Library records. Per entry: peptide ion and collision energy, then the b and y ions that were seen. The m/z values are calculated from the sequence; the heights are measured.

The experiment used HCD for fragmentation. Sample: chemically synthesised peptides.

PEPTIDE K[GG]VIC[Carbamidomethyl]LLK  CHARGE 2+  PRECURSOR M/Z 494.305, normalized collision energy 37
147.11/480 = y1
260.20/340 = y2
342.21/50 = b2
373.28/190 = y3
455.30/110 = b3
533.31/420 = y4
615.33/120 = b4
646.40/1000 = y5
728.41/70 = b5
745.46/410 = y6

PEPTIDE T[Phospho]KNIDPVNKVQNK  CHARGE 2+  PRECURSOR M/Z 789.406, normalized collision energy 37
147.11/70 = y1
261.16/260 = y2
389.21/150 = y3
463.77/40 = y8^2
488.28/210 = y4
616.38/110 = y5
698.90/40 = y12^2
730.42/190 = y6
926.54/1000 = y8
1041.57/300 = y9
1154.65/240 = y10
1268.70/120 = y11

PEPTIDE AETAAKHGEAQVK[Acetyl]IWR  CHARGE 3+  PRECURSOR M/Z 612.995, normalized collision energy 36
175.12/480 = y1
201.09/880 = b2
302.13/80 = b3
322.70/70 = y4^2
361.20/420 = y2
372.23/80 = y5^2
474.28/490 = y3
633.34/800 = y10^2
644.39/840 = y4
697.39/220 = y11^2
732.91/60 = y12^2
743.46/800 = y5
768.43/210 = y13^2
818.95/420 = y14^2
871.51/360 = y6
942.55/450 = y7
1071.59/210 = y8
1128.62/1000 = y9
1265.67/600 = y10

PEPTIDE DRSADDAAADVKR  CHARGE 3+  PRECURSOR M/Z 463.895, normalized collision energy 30
175.12/150 = y1
201.64/160 = y3^2
259.16/80 = y4^2
294.68/360 = y5^2
303.21/160 = y2
330.20/220 = y6^2
330.63/90 = b6^2
365.71/110 = y7^2
366.15/150 = b7^2
401.67/90 = b8^2
402.28/300 = y3
423.23/50 = y8^2
430.20/80 = b4
517.31/630 = y4
545.23/220 = b5
588.35/930 = y5
659.38/420 = y6
660.26/1000 = b6
731.30/840 = b7
802.33/400 = b8
873.37/60 = b9

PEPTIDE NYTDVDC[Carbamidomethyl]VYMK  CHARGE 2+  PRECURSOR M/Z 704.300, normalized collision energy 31
147.11/170 = y1
278.11/420 = b2
278.15/210 = y2
379.16/100 = b3
441.22/420 = y3
494.19/50 = b4
540.29/120 = y4
700.32/280 = y5
815.34/440 = y6
914.41/330 = y7
1029.44/530 = y8
1130.49/1000 = y9